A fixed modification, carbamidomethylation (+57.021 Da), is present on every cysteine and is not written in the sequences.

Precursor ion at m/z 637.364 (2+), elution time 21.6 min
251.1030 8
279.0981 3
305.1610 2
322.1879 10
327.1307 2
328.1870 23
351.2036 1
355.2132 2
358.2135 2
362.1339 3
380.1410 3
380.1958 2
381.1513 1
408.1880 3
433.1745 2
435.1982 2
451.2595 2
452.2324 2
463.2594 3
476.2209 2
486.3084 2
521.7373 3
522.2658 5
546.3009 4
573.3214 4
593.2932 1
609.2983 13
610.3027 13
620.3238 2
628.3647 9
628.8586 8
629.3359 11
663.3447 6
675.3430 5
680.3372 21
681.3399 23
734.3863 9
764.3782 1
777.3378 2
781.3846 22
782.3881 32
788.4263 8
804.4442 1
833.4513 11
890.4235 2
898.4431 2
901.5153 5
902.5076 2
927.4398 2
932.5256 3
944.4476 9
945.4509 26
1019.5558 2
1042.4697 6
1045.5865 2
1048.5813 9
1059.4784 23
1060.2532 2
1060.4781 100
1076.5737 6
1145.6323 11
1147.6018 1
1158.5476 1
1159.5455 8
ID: KPFLLEANVSR (0.90)
PTMs: none
Chemical formula: C58H96N16O16
Theoretical neutral mass: 1272.7190 Da
Matched intensity: 13%
Source protein: 2-oxoisovalerate dehydrogenase subunit alpha (MXAN_4564, Q1D3P1)
Observed mass: 1272.713 Da
Peak identities: {"546.30": "y5", "675.34": "y6", "788.43": "y7", "901.52": "y8", "451.26": "y8²⁺", "1048.58": "y9", "1145.63": "y10", "573.32": "y10²⁺", "486.31": "b4", "355.21": "b3-H2O", "628.36": "precursor-H2O²⁺", "628.86": "precursor-NH3²⁺"}
Probable co-eluting peptide: LVDYTASAEFR (2+), giving y2 322.19, b3 328.19, y4 522.27, y5 609.30, y6 680.34, y7 781.38, y8 944.45, y9 1059.48, y10 1158.55

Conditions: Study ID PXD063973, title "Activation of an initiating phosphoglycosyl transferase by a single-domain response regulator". In terms of species, the sample is from Myxococcus xanthus DK 1622. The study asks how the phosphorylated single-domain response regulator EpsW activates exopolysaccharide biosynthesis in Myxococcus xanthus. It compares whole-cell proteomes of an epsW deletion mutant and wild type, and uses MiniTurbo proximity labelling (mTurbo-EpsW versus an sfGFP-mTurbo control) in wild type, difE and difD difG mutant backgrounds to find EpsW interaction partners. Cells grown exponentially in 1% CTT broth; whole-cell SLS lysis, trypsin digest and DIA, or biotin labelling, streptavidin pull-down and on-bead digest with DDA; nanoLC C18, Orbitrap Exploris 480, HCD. Digestion of the proteins employed trypsin. The fragmentation method was HCD, and the measurements were made on Orbitrap Exploris 480.